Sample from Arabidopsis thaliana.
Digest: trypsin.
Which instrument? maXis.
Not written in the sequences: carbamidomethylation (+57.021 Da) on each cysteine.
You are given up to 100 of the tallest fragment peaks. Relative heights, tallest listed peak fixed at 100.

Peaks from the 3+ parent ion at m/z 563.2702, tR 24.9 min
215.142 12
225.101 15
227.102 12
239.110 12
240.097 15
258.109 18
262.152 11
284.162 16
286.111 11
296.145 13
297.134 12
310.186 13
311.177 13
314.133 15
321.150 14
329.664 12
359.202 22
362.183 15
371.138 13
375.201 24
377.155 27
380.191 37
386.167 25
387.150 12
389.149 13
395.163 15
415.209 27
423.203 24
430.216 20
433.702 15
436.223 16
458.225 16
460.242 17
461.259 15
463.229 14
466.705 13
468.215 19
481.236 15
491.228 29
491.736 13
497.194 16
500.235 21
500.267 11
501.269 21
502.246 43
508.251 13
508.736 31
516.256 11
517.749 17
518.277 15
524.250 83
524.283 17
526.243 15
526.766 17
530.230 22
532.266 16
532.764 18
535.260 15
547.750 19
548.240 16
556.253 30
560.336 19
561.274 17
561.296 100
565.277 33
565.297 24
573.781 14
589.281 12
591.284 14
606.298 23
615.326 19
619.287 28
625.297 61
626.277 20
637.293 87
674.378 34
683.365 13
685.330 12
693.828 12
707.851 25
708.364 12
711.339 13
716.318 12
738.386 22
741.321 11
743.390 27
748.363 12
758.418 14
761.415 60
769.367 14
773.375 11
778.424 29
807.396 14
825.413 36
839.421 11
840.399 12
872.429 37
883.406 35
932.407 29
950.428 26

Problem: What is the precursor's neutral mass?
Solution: Taking the proton mass 1.00728 off the m/z and then multiplying by 3 gives 1686.789 Da.

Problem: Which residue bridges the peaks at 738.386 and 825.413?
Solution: Here the gap is 87.027, a match for serine (S) with its residue mass of 87.032.

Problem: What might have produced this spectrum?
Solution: EIHEQPESLTTTM[+15.9949]R (high, 99%)

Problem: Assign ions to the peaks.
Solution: a2 215.142, int(PES) 314.133, y3-64 359.202, b3-18 362.183, b3 380.191, y3 423.203, b8-18^2 466.705, b4-18 491.228, int(IHEQ) 508.251, y9-17^2 517.749, y4 524.250, y5-64 561.296, b10-18^2 573.781, b5-18 619.287, y5 625.297, b5 637.293, y6 738.386, y7-64 761.415, y7-18 807.396, y7 825.413, b8-18 932.407, b8 950.428